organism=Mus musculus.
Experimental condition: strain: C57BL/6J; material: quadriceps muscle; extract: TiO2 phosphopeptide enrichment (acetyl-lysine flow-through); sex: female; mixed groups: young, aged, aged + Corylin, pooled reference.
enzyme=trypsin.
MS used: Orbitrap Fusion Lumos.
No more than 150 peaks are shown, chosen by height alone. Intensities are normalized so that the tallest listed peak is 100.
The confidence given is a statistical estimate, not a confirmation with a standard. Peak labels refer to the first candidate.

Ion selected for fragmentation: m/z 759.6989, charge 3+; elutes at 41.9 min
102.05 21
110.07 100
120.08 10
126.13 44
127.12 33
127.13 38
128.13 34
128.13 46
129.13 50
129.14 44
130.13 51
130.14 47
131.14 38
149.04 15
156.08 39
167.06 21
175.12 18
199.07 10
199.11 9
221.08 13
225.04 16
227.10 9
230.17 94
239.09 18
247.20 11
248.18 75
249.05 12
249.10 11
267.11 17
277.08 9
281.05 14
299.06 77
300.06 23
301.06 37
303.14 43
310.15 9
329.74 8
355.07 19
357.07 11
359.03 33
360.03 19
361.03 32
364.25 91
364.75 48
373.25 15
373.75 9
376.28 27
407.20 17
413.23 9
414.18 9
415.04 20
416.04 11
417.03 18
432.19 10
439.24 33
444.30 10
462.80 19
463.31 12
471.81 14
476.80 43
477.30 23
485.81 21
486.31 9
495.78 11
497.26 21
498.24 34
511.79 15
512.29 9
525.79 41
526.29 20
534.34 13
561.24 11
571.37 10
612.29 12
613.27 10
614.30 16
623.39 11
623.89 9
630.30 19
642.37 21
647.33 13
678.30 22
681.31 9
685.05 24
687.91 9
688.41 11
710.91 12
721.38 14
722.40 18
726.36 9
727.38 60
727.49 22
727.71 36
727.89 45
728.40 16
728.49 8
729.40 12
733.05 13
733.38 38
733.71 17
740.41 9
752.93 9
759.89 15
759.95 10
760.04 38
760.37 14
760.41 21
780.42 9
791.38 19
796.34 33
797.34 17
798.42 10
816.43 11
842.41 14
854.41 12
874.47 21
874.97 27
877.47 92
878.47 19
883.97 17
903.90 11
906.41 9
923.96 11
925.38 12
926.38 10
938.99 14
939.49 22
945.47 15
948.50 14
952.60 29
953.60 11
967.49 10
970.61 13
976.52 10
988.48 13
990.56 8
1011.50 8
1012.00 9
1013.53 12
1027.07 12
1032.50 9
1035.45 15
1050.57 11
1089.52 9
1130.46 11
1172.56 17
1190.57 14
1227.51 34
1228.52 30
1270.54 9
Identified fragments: 303.14 = y2; 432.19 = y3; 1130.46 = y9; 1227.51 = y10; 678.30 = y11(2+); 329.74 = b2(2+); 413.23 = b3(2+); 1050.57 = b5; 525.79 = b5(2+); 414.18 = y3-18; 727.49 = b3-98; 364.25 = b3-98(2+); 952.60 = b5-98; 476.80 = b5-98(2+); 623.39 = b8-98(2+); 687.91 = b9-98(2+); 727.89 = b9-18(2+); 874.47 = b12-98(2+); 938.99 = b13-98(2+); 681.31 = int(PPVEEE); 102.05 = immonium E; 110.07 = immonium H; 120.08 = immonium F; 230.17 = whole tag; 126.13 = tag reporter; 127.12 = tag reporter; 127.13 = tag reporter; 128.13 = tag reporter; 128.13 = tag reporter; 129.13 = tag reporter; 129.14 = tag reporter; 130.13 = tag reporter; 130.14 = tag reporter; 131.14 = tag reporter; 364.75 = b3-98(2+) 13C; 477.30 = b5-98(2+) 13C; 526.29 = b5(2+) 13C; 623.89 = b8-98(2+) 13C; 688.41 = b9-98(2+) 13C; 728.40 = b9-18(2+) 13C; 874.97 = b12-98(2+) 13C; 939.49 = b13-98(2+) 13C; 953.60 = b5-98 13C; 1228.52 = y10 13C
Match: (tmt)-AK(tmt)S(ph)PQPPVEEEDEHF
Match confidence: 0.99
Next best: none
Modified residues: a TMT 6/10/11-plex tag on the N-terminus, a TMT 6/10/11-plex tag on K2 and phosphorylation on S3; Calculated monoisotopic mass: 2276.0768 Da; Precursor mass error: -0.8 ppm; Matched intensity: 42%; Source protein: Heterogeneous nuclear ribonucleoprotein U (Hnrnpu, Q8VEK3); Residues: 245-259; Organism: Mus musculus; Specificity: one end was not made by the enzyme; Order not shown by the fragments: A1-K2, P7-D12, H14-F15